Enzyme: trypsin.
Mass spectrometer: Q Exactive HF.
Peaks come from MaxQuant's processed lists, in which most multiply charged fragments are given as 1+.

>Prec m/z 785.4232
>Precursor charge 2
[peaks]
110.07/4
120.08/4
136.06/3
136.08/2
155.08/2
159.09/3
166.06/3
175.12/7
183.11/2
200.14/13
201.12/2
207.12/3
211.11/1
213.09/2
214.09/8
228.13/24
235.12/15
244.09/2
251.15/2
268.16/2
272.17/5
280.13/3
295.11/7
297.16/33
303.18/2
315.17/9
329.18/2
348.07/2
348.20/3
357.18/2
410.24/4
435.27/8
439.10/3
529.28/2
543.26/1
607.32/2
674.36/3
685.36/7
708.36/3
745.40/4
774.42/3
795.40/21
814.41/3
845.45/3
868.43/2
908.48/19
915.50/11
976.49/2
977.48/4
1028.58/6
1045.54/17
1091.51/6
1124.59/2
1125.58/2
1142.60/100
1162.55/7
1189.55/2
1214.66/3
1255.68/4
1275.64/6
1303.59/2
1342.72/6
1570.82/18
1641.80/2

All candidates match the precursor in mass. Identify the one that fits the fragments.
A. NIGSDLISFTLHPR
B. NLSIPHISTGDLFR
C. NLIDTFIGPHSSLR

Answer: B, NLSIPHISTGDLFR. How many b and y ions does each candidate match? 4 for A, 11 for B and 3 for C.

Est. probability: 0.99
Ion assignments:
mz,ion
175.12,y1
435.27,y3
607.32,y5
795.40,y7
908.48,y8
1045.54,y9
1142.60,y10
1255.68,y11
1342.72,y12
228.13,b2
315.17,b3
1124.59,y10-18
1125.58,y10-17
211.11,b2-17
297.16,b3-18
410.24,b4-18
845.45,b8-17
200.14,a2
183.11,internal-LS-18
201.12,internal-LS
207.12,internal-PH-28
235.12,internal-PH
251.15,internal-HI
348.20,internal-IPH
110.07,imm(H)
120.08,imm(F)